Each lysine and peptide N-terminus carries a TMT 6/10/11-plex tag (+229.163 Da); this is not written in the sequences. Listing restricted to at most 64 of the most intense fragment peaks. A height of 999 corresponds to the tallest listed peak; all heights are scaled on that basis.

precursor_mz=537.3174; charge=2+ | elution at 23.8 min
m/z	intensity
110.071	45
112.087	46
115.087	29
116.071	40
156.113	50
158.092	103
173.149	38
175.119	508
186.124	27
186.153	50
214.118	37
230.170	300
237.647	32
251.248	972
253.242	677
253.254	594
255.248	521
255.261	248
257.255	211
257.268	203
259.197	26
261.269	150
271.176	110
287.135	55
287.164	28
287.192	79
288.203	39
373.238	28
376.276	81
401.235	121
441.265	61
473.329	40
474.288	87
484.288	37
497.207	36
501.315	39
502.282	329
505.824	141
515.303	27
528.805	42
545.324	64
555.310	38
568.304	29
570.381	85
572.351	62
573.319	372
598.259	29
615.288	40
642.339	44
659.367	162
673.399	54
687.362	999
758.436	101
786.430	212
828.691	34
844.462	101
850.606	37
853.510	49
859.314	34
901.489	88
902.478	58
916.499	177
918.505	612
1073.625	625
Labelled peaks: 112.087 immonium R-NH3; 158.092 y(1)-NH3; 175.119 y(1); 230.170 cleaved tag; 259.197 a(1); 271.176 y(2)-NH3; 287.135 int. NTA; 287.192 b(1); 288.203 y(2); 373.238 a(2); 401.235 b(2); 474.288 a(3); 484.288 y(4)-NH3; 501.315 y(4); 502.282 b(3); 528.805 parent-NH3²⁺; 545.324 a(4); 555.310 b(4)-H2O; 572.351 y(5); 573.319 b(4); 659.367 a(5); 673.399 y(6); 687.362 b(5); 758.436 a(6); 786.430 b(6); 1073.625 parent
Candidate: GNTANVIR (99%)
Modifications: only the fixed ones | Calculated monoisotopic mass: 1072.6192 Da | Matched intensity: 45% | Backbone bonds with an ion: 7 of 7 | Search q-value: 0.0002

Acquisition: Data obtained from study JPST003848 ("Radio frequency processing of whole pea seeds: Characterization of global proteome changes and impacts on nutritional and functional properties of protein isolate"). Sample source (organism): Lathyrus oleraceus subsp. oleraceus. Sample conditions: material: seed protein isolate. The peptides result from digestion with trypsin. The spectra were recorded on Q Exactive.